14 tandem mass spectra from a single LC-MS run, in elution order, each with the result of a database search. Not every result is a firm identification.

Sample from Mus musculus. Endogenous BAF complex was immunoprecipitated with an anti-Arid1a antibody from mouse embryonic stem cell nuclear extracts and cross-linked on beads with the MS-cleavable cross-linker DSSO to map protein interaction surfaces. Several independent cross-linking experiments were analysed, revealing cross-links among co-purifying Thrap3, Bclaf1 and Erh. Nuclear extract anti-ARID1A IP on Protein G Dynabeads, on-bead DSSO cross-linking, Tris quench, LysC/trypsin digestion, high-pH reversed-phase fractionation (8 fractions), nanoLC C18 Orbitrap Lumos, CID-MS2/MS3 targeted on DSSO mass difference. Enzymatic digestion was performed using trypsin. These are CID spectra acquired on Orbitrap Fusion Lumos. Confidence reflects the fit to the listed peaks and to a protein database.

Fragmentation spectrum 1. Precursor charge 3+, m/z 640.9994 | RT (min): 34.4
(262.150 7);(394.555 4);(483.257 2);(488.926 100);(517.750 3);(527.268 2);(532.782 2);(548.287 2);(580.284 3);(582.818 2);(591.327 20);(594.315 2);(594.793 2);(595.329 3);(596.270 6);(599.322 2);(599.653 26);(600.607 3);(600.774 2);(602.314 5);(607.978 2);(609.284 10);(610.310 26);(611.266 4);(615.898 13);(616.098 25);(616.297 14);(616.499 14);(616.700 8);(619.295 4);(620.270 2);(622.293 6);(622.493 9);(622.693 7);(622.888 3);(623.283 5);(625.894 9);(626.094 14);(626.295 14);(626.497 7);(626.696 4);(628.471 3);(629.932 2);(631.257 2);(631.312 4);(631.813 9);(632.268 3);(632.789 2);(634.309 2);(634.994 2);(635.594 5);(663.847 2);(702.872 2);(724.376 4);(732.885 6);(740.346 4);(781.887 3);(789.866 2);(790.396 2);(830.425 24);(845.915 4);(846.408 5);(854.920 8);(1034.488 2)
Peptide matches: {"VIEDGPEPRPNLRGESR": "good"}
PTMs: none
Source protein: RNA helicase aquarius (Aqr, Q8CFQ3)
Residues: 607-623
Annotated peaks: {"262.150": "y2", "591.327": "y10^2+", "732.885": "y13^2+", "790.396": "y14^2+", "527.268": "y14^3+", "854.920": "y15^2+", "607.978": "y16^3+", "740.346": "b7", "830.425": "b15^2+", "582.818": "y10-17^2+", "724.376": "y13-17^2+", "781.887": "y14-17^2+", "845.915": "y15-18^2+", "846.408": "y15-17^2+", "634.994": "precursor-18^3+"}

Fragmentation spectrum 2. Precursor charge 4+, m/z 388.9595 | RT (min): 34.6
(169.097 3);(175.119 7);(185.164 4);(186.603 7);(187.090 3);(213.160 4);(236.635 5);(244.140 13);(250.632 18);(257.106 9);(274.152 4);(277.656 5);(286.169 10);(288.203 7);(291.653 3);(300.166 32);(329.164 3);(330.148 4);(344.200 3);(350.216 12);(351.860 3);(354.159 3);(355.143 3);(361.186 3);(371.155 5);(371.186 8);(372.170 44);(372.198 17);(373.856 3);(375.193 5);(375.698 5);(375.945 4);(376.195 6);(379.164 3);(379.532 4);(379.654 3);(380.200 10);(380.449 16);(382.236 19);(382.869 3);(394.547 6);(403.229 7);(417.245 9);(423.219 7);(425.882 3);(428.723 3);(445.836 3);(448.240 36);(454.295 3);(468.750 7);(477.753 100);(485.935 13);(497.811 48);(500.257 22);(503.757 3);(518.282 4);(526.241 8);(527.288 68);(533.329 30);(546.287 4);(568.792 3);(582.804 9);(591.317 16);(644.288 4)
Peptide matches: {"RSQQVSHLAEELR": "firm"}
PTMs: none
Source protein: Centrosomal protein of 295 kDa (Cep295, Q8BQ48)
Residues: 55-67
Annotated peaks: {"175.119": "y1", "288.203": "y2", "417.245": "y3", "546.287": "y4", "477.753": "y8^2+", "527.288": "y9^2+", "351.860": "y9^3+", "591.317": "y10^2+", "394.547": "y10^3+", "244.140": "b2", "372.198": "b3", "186.603": "b3^2+", "500.257": "b4", "250.632": "b4^2+", "300.166": "b5^2+", "468.750": "b8^2+", "568.792": "b10^2+", "379.532": "b10^3+", "518.282": "y9-18^2+", "582.804": "y10-17^2+", "291.653": "b5-17^2+", "344.200": "a3"}

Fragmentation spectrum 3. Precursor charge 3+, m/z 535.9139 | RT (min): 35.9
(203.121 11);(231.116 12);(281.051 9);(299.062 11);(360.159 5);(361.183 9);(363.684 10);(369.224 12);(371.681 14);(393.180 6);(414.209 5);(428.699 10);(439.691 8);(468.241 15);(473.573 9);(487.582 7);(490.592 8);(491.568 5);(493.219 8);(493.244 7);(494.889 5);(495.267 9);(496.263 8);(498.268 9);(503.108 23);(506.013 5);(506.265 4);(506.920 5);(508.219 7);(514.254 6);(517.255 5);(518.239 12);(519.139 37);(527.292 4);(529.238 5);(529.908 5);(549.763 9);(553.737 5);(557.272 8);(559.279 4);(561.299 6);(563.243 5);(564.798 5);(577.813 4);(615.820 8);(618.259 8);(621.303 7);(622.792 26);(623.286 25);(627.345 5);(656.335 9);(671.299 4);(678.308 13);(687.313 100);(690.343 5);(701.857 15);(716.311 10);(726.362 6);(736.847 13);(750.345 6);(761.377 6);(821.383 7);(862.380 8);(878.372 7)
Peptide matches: {"ARDDGQAAAELM(ox)GER": "good"}
PTMs: oxidation on M12
Source protein: E3 ubiquitin-protein ligase RNF169 (Rnf169, E9Q7F2)
Residues: 108-122
Annotated peaks: {"361.183": "y3", "508.219": "y4", "621.303": "y5", "750.345": "y6", "821.383": "y7", "393.180": "b8^2+", "428.699": "b9^2+", "493.219": "b10^2+", "549.763": "b11^2+", "623.286": "b12^2+", "716.311": "b14^2+", "529.908": "precursor-18^3+"}
Probable second peptide in the scan: MVEM(ox)QKDPMEPPR/3 at m/z 535.25, with b2 231.116, b3 360.159, y3 369.224, y4 498.268, y6 726.362, b7 878.372

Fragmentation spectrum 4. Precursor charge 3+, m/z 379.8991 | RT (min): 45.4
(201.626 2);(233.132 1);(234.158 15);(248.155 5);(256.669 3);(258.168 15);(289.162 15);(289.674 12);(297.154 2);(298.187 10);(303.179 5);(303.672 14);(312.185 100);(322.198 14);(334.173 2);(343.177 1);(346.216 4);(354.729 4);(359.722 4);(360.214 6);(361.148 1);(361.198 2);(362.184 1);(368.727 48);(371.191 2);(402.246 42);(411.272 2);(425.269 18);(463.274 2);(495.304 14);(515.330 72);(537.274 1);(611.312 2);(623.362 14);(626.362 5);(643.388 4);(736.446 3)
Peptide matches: {"ARGPIQILNR": "good"}
PTMs: none
Source protein: DNA-directed RNA polymerase II subunit RPB2 (Polr2b, Q8CFI7)
Residues: 1063-1072
Annotated peaks: {"289.162": "y2", "402.246": "y3", "201.626": "y3^2+", "515.330": "y4", "258.168": "y4^2+", "643.388": "y5", "322.198": "y5^2+", "495.304": "b5", "248.155": "b5^2+", "623.362": "b6", "312.185": "b6^2+", "736.446": "b7", "368.727": "b7^2+", "425.269": "b8^2+", "626.362": "y5-17", "303.179": "b6-18^2+", "303.672": "b6-17^2+", "359.722": "b7-18^2+", "360.214": "b7-17^2+"}

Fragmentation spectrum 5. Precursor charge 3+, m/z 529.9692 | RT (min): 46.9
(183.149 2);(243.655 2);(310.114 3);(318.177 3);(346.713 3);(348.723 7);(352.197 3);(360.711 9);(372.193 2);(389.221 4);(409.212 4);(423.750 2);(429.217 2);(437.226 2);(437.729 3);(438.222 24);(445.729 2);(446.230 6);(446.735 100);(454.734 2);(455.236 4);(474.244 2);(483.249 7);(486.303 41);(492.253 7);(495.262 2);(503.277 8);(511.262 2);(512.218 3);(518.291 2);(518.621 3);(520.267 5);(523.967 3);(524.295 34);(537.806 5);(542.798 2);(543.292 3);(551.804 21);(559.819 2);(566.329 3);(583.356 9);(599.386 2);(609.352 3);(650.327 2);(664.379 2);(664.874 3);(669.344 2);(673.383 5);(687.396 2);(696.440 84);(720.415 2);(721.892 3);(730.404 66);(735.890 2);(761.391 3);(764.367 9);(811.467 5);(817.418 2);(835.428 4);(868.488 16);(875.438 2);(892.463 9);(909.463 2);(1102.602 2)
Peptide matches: {"KNQVLHGDPLPLTR": "firm"}
PTMs: none
Source protein: WD repeat and HMG-box DNA-binding protein 1 (Wdhd1, P59328)
Residues: 603-616
Annotated peaks: {"486.303": "y4", "243.655": "y4^2+", "599.386": "y5", "696.440": "y6", "348.723": "y6^2+", "811.467": "y7", "868.488": "y8", "503.277": "y9^2+", "559.819": "y10^2+", "609.352": "y11^2+", "673.383": "y12^2+", "730.404": "y13^2+", "583.356": "b5", "720.415": "b6", "360.711": "b6^2+", "389.221": "b7^2+", "892.463": "b8", "446.735": "b8^2+", "495.262": "b9^2+", "1102.602": "b10", "551.804": "b10^2+", "664.379": "y12-18^2+", "664.874": "y12-17^2+", "721.892": "y13-17^2+", "566.329": "b5-17", "352.197": "b6-17^2+", "875.438": "b8-17", "437.729": "b8-18^2+", "438.222": "b8-17^2+", "542.798": "b10-18^2+", "543.292": "b10-17^2+", "523.967": "precursor-18^3+", "524.295": "precursor-17^3+", "310.114": "int(HGD)"}

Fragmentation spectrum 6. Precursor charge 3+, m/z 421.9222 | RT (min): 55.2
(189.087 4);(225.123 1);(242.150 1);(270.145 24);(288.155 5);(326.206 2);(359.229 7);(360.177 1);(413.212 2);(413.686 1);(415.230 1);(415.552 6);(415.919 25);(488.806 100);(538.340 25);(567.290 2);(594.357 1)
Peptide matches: {"STVPLPLAPGRR": "tentative"}
Annotated peaks: {"488.806": "y9^2+", "326.206": "y9^3+", "538.340": "y10^2+", "359.229": "y10^3+", "189.087": "b2", "288.155": "b3", "270.145": "b3-18", "415.919": "precursor-18^3+"}

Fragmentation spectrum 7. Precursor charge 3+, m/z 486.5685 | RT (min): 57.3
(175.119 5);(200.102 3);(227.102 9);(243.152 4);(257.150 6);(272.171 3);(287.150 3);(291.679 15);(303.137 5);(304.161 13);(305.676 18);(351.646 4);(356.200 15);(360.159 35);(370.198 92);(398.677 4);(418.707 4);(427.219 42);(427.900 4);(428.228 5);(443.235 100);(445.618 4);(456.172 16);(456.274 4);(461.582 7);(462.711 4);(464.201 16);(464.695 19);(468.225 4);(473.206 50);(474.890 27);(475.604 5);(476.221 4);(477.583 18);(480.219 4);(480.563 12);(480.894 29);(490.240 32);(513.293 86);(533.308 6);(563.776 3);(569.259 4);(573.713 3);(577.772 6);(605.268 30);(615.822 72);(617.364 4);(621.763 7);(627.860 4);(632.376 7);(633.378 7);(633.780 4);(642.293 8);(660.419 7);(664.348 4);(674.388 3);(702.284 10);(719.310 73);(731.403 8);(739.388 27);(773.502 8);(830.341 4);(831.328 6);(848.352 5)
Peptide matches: {"ARVWPENDWER": "firm"}
PTMs: none
Source protein: U11/U12 small nuclear ribonucleoprotein 35 kDa protein (Snrnp35, Q9D384)
Residues: 215-225
Annotated peaks: {"175.119": "y1", "304.161": "y2", "490.240": "y3", "605.268": "y4", "303.137": "y4^2+", "719.310": "y5", "360.159": "y5^2+", "848.352": "y6", "473.206": "y7^2+", "513.293": "b4", "257.150": "b4^2+", "305.676": "b5^2+", "739.388": "b6", "370.198": "b6^2+", "427.219": "b7^2+", "577.772": "b9^2+", "642.293": "b10^2+", "702.284": "y5-17", "351.646": "y5-17^2+", "830.341": "y6-18", "831.328": "y6-17", "464.201": "y7-18^2+", "464.695": "y7-17^2+", "418.707": "b7-17^2+", "476.221": "b8-17^2+", "569.259": "b9-17^2+", "633.780": "b10-17^2+", "480.563": "precursor-18^3+", "480.894": "precursor-17^3+", "227.102": "int(PE)", "456.172": "int(PEND)"}

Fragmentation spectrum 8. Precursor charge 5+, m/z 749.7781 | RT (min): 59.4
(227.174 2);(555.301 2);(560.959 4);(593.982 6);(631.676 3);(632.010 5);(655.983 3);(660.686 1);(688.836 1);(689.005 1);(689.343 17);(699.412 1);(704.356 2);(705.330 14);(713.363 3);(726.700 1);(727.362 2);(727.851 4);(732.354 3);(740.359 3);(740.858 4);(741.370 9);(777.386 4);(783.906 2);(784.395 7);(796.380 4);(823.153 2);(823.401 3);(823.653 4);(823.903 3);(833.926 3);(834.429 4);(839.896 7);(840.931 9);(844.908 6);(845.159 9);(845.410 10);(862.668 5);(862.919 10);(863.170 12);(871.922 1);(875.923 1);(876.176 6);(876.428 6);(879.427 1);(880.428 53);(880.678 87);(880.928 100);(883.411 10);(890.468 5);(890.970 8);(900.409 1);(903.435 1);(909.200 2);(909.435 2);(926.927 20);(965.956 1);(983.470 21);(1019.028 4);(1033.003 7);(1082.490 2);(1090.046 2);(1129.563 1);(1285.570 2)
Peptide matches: {"LIAASSRPNQAGSEGQLVLSSSQSEESDLGEEGKKR": "good"}
PTMs: none
Source protein: DCC-interacting protein 13-alpha (Appl1, Q8K3H0)
Residues: 668-703
Annotated peaks: {"688.836": "y12^2+", "732.354": "y13^2+", "796.380": "y14^2+", "839.896": "y15^2+", "883.411": "y16^2+", "926.927": "y17^2+", "983.470": "y18^2+", "655.983": "y18^3+", "1033.003": "y19^2+", "689.005": "y19^3+", "726.700": "y20^3+", "879.427": "y25^3+", "227.174": "b2", "699.412": "b7", "555.301": "b11^2+", "784.395": "b16^2+", "840.931": "b17^2+", "890.468": "b18^2+", "890.970": "b18^2+ M+1"}

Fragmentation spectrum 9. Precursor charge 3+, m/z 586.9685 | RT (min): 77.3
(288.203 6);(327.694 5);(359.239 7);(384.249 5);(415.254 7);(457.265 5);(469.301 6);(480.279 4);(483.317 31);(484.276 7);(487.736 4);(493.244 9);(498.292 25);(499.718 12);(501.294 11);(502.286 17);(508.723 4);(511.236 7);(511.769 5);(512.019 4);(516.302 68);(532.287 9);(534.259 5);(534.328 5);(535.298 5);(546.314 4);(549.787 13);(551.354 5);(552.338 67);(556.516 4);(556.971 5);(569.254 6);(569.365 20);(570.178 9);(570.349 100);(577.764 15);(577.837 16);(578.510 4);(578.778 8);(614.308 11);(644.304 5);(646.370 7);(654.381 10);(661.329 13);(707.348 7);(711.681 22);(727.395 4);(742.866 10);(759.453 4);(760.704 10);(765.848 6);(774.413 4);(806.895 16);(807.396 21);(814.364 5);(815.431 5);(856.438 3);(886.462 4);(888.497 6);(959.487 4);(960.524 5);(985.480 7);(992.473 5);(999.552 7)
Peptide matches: {"KLEQEVEELEWAQK": "firm"}
PTMs: none
Source protein: Inactive serine/threonine-protein kinase TEX14 (Tex14, Q7M6U3)
Residues: 752-765
Annotated peaks: {"532.287": "y4", "661.329": "y5", "774.413": "y6", "727.395": "b6", "856.438": "b7", "985.480": "b8", "493.244": "b8^2+", "549.787": "b9^2+", "614.308": "b10^2+", "707.348": "b11^2+", "742.866": "b12^2+", "806.895": "b13^2+", "644.304": "y5-17", "807.396": "b13^2+ M+1"}

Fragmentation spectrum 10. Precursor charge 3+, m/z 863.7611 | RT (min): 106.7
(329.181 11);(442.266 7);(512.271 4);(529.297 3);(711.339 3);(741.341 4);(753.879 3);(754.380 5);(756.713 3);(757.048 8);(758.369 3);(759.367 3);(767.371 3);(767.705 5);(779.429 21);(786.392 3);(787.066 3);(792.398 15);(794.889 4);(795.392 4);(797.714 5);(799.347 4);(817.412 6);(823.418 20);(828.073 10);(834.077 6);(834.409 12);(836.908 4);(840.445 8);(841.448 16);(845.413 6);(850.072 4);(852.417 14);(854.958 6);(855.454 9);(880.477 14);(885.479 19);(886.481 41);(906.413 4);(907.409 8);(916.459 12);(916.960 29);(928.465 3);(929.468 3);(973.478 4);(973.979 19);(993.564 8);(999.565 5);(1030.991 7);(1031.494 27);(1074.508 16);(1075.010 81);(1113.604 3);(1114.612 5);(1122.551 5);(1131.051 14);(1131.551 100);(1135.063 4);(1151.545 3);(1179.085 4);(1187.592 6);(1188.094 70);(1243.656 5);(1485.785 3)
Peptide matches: {"SQILSDNPDISDETDIIKEGMIR": "good"}
PTMs: none
Source protein: WD repeat and HMG-box DNA-binding protein 1 (Wdhd1, P59328)
Residues: 1020-1042
Annotated peaks: {"753.879": "y13^2+", "916.459": "y16^2+", "973.478": "y17^2+", "1030.991": "y18^2+", "1074.508": "y19^2+", "1131.051": "y20^2+", "1187.592": "y21^2+", "329.181": "b3", "442.266": "b4", "529.297": "b5", "758.369": "b7", "1151.545": "b21^2+", "1179.085": "y21-17^2+", "512.271": "b5-17", "741.341": "b7-17", "754.380": "y13^2+ M+1"}

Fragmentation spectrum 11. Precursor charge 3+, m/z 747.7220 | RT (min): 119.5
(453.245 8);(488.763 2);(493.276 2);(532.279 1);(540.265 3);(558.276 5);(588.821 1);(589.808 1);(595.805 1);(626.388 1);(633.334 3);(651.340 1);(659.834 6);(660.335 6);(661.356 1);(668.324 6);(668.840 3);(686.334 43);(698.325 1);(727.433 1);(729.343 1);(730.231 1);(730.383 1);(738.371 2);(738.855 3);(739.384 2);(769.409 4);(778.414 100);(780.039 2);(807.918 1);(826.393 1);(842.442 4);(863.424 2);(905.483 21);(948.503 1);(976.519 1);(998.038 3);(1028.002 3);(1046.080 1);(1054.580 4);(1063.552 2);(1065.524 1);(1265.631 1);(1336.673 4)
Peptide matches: {"SIEDLQPPNALSAPFTNSLAR": "good"}
PTMs: none
Source protein: Formin-like protein 3 (Fmnl3, Q6ZPF4)
Residues: 174-194
Annotated peaks: {"661.356": "y6", "905.483": "y8", "453.245": "y8^2+", "976.519": "y9", "488.763": "y9^2+", "1063.552": "y10", "532.279": "y10^2+", "588.821": "y11^2+", "778.414": "y15^2+", "842.442": "y16^2+", "558.276": "b5", "686.334": "b6", "1065.524": "b10", "1265.631": "b12", "1336.673": "b13", "769.409": "y15-18^2+", "540.265": "b5-18", "668.324": "b6-18", "493.276": "int(PPNAL)", "660.335": "int(PFTNSL)"}

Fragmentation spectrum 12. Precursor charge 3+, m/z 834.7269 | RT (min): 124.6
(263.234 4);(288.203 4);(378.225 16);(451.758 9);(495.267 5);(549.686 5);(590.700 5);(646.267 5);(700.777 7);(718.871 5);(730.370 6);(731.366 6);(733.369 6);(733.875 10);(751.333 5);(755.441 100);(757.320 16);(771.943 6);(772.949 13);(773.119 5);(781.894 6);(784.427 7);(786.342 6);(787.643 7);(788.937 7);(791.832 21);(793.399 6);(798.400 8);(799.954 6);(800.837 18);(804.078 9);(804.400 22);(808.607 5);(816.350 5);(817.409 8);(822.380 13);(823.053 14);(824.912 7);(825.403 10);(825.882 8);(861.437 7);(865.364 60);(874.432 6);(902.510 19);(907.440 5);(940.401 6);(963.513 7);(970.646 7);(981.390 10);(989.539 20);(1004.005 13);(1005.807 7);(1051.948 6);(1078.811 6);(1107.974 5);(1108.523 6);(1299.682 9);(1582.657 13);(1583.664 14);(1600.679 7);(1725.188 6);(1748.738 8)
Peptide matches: {"ALYDYEGQTDDELSFPEGAIIR": "good"}
PTMs: none
Source protein: F-BAR and double SH3 domains protein 2 (Fchsd2, Q3USJ8)
Residues: 574-595
Annotated peaks: {"288.203": "y2", "755.441": "y7", "378.225": "y7^2+", "902.510": "y8", "451.758": "y8^2+", "989.539": "y9", "495.267": "y9^2+", "731.366": "y13^2+", "781.894": "y14^2+", "874.432": "y16^2+", "940.401": "b8", "1600.679": "b14", "1582.657": "b14-18", "1583.664": "b14-17"}

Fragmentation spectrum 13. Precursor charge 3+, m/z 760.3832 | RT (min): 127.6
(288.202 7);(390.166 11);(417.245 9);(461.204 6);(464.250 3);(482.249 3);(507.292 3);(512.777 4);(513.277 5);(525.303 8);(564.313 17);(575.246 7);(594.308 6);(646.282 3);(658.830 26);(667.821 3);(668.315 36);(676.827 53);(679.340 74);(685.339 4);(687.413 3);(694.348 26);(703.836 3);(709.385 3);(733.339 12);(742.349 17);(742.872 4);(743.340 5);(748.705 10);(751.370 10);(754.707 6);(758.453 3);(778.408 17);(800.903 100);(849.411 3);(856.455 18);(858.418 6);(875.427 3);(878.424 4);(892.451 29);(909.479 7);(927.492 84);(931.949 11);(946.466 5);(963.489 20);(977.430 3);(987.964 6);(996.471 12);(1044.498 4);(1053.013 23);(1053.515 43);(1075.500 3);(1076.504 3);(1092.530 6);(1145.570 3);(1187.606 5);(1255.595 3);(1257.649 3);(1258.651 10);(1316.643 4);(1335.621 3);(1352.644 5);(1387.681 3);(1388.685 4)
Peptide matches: {"VPGLGTPSFAPYEANVDFEIR": "good", "PVGLGTPSFAPYEANVDFEIR": "speculative"}
PTMs: none
Source protein: DNA polymerase delta catalytic subunit (Pold1, P52431)
Residues: 231-251
Annotated peaks, assuming the first: {"288.202": "y2", "417.245": "y3", "564.313": "y4", "679.340": "y5", "778.408": "y6", "892.451": "y7", "963.489": "y8", "482.249": "y8^2+", "1092.530": "y9", "1255.595": "y10", "1352.644": "y11", "676.827": "y11^2+", "525.303": "b6", "709.385": "b8", "856.455": "b9", "927.492": "b10", "1187.606": "b12", "1316.643": "b13", "1387.681": "b14", "875.427": "y7-17", "946.466": "y8-17", "1075.500": "y9-17", "1335.621": "y11-17", "667.821": "y11-18^2+", "668.315": "y11-17^2+", "703.836": "y12-17^2+", "507.292": "b6-18", "909.479": "b10-18", "754.707": "precursor-17^3+", "390.166": "int(PYE)", "461.204": "int(APYE)", "575.246": "int(PYEAN)", "1076.504": "y9-17 M+1", "1388.685": "b14 M+1"}

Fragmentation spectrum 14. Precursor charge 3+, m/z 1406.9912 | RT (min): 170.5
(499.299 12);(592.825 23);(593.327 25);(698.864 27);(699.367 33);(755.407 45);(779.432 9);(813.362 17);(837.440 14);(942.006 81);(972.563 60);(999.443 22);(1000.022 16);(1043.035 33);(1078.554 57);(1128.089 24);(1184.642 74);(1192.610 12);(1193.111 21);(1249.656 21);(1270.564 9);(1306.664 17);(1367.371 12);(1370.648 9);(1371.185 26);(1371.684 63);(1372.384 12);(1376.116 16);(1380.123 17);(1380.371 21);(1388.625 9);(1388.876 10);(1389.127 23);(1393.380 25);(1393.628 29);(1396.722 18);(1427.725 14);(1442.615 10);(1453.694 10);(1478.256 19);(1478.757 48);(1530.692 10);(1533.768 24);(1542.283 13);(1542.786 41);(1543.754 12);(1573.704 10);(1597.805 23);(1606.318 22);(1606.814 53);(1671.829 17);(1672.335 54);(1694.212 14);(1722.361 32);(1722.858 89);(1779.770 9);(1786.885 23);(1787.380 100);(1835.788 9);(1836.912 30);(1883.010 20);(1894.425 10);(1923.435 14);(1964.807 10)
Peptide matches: {"EMDGDVETMQQTIEDLEVASDPLYLPDPDPTKFPINR": "firm"}
PTMs: none
Source protein: DCC-interacting protein 13-alpha (Appl1, Q8K3H0)
Residues: 239-275
Annotated peaks: {"499.299": "y4", "972.563": "y8", "1184.642": "y10", "592.825": "y10^2+", "1396.722": "y12", "698.864": "y12^2+", "755.407": "y13^2+", "1883.010": "y16", "942.006": "y16^2+", "1043.035": "y18^2+", "1078.554": "y19^2+", "1128.089": "y20^2+", "1192.610": "y21^2+", "1306.664": "y23^2+", "1371.185": "y24^2+", "1427.725": "y25^2+", "1478.256": "y26^2+", "1542.283": "y27^2+", "1606.318": "y28^2+", "1671.829": "y29^2+", "1722.361": "y30^2+", "1786.885": "y31^2+", "1964.807": "b17", "1533.768": "y27-17^2+", "1597.805": "y28-17^2+", "699.367": "int(PLYLPD)", "593.327": "y10^2+ M+1", "1193.111": "y21^2+ M+1", "1371.684": "y24^2+ M+1", "1478.757": "y26^2+ M+1", "1542.786": "y27^2+ M+1", "1606.814": "y28^2+ M+1", "1672.335": "y29^2+ M+1", "1722.858": "y30^2+ M+1"}